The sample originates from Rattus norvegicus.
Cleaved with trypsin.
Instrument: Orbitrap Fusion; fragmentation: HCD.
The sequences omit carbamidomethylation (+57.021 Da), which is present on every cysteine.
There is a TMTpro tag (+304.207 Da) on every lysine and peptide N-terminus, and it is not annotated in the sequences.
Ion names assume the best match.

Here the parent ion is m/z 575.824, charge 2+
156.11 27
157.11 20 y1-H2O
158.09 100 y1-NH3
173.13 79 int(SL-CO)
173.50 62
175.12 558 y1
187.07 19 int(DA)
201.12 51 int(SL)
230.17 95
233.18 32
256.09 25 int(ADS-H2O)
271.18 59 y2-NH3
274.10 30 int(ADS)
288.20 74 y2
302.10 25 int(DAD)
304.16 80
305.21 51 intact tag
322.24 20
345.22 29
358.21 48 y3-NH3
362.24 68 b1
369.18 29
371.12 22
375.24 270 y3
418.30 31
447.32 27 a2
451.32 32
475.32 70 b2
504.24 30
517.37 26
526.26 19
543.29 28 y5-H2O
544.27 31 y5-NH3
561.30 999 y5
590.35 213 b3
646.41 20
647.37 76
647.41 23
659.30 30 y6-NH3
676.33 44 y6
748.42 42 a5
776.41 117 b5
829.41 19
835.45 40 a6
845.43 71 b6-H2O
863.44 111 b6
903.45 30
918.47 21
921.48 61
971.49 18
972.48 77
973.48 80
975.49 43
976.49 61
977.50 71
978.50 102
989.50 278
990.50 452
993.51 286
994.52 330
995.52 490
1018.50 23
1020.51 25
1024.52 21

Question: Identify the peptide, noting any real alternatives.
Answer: GLDADSLR
Reliability: 99%
Other contenders: none found

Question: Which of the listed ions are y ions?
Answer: y1, y2, y3, y5 and y6.

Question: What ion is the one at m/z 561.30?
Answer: At m/z 561.30: y5, corresponding to the last 5 residues (ADSLR), charge 1+.